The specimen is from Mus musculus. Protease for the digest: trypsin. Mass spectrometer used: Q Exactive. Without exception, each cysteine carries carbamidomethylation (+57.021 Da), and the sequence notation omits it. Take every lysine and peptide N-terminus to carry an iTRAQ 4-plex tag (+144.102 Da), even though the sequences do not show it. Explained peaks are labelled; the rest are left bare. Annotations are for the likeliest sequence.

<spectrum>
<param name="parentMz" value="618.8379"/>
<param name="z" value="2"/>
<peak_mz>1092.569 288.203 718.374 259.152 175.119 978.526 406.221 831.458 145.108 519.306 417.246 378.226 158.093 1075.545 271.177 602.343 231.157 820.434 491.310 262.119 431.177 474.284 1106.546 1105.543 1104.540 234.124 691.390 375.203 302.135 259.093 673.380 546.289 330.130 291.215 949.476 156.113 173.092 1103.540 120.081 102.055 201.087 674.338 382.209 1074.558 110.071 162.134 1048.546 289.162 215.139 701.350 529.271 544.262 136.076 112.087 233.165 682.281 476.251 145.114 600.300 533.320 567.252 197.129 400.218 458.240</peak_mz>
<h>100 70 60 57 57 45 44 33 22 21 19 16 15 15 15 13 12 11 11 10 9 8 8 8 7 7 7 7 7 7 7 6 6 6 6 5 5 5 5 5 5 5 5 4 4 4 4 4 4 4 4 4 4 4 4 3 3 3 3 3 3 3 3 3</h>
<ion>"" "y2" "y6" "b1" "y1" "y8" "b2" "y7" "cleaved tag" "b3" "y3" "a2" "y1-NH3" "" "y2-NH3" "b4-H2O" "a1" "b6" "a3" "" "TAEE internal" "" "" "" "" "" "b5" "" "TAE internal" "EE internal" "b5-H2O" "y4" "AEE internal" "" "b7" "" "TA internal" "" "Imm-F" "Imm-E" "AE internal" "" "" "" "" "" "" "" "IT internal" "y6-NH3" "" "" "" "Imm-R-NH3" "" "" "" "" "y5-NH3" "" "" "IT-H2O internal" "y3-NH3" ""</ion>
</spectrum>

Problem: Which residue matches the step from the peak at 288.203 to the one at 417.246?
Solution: Peak-to-peak difference 129.043; matches glutamate (E), residue mass 129.043.

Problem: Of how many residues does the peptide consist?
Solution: 9 residues long.

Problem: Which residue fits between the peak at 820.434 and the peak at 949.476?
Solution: It works out to 129.042, which fits glutamate (E) (residue mass 129.043).

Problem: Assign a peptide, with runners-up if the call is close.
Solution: NFITAEELR 99%